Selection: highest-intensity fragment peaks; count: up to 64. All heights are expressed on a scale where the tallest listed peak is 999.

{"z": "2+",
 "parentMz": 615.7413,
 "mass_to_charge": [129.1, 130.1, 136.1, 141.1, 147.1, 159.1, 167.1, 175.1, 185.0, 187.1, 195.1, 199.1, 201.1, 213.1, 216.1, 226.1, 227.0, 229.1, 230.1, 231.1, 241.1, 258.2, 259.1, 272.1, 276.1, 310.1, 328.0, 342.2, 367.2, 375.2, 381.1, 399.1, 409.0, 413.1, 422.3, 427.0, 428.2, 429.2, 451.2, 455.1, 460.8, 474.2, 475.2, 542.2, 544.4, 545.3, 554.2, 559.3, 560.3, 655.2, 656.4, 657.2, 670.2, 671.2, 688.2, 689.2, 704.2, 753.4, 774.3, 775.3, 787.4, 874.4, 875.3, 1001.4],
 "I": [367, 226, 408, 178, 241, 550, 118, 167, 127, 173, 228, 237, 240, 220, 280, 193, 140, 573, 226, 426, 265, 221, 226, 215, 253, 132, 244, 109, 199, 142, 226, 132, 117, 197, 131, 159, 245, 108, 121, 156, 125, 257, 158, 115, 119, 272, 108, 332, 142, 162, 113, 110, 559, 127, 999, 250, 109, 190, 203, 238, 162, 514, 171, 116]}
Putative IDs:
1) EESVES[Phospho]DVEK: 99%
PTMs: phosphorylation on S6 | Elemental formula: C46H76N11O26P | Precursor error: -1.6 ppm | From protein: Protein ITPRID2 (Itprid2, Q922B9) | Protein positions: 638-647 | Organism: Mus musculus | Precursor neutral mass: 1229.468 Da | Residues whose order the peaks leave open: S3-D7
Peak annotations:
129.1	y1-H2O
147.1	y1
231.1	a2
241.1	b2-H2O
259.1	b2
276.1	y2
328.0	b3-H2O
375.2	y3
559.3	y5-H3PO4
560.3	y5-H3PO4 iso1
688.2	y6-H3PO4
689.2	y6-H3PO4 iso1
787.4	y7-H3PO4
874.4	y8-H3PO4
875.3	y8-H3PO4 iso1

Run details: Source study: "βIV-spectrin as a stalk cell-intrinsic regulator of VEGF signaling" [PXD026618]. Sample origin: Mus musculus. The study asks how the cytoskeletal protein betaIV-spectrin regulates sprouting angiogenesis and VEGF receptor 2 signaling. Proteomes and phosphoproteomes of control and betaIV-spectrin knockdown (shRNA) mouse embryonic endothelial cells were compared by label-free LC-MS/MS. Sample conditions: material: endothelial cells; extract: phosphopeptide enrichment, TiO2. Tandem mass spectra were obtained on Orbitrap Fusion Lumos. Fragment masses are of low resolution, good to about 0.5 m/z.